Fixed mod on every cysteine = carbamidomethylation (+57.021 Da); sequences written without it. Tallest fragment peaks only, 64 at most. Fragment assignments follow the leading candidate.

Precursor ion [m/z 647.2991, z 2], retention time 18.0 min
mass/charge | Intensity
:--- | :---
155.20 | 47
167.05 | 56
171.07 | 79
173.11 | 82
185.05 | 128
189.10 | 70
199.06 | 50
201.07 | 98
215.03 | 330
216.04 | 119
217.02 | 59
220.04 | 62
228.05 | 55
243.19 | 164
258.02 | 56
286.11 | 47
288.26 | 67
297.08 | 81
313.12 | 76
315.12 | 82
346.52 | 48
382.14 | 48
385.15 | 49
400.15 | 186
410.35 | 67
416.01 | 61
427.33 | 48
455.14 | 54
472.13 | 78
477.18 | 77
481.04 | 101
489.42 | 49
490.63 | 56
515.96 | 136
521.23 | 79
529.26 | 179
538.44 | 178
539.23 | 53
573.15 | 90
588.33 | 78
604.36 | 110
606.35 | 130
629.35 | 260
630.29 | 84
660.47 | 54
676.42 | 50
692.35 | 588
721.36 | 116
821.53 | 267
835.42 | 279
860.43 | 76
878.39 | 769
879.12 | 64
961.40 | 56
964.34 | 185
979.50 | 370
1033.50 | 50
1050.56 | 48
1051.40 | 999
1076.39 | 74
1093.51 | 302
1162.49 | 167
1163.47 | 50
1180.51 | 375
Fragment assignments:
167.05: y1-H2O
173.11: a2
185.05: y1
201.07: b2
297.08: b3-H2O
313.12: y2
315.12: b3
382.14: y3-H2O
400.15: y3
455.14: b5-H2O
529.26: y4
538.44: y9-H2O^2
692.35: y5
821.53: y6
860.43: y7-H2O
878.39: y7
961.40: y8-H2O
964.34: b9-NH3
979.50: y8
1076.39: y9-NH3
1093.51: y9
1162.49: y10-H2O
1180.51: y10
Best match: LSNTGEYESQR(+10.01), 0.99
Modifications: a heavy SILAC label on R11
Elemental formula: C46[13C]6H82N12[15N]4O22
Theoretical neutral mass: 1292.5872 Da
Precursor error: -2.8 ppm
Matched intensity: 50%
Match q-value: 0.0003
From protein: Isoform 2 of Probable thioesterase PNKD (PNKD, Q8N490-2)
Residues: 113-123
Species: Homo sapiens
Order taken from the database: none

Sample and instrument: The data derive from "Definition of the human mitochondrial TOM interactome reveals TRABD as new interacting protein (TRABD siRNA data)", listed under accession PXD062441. Sample origin: Homo sapiens. Conditions of this sample: strain: HEK293 Flp-In T-REx; material: whole cell lysate; medium: SILAC DMEM high glucose with 10% dialyzed FBS; time: 72 h after siRNA transfection; silac mix: TRABD siRNA versus non-targeting siRNA. Proteolysis: trypsin. Instrument: Orbitrap Ascend; fragmentation: HCD. The fragment scans are low resolution (about ±0.5 m/z).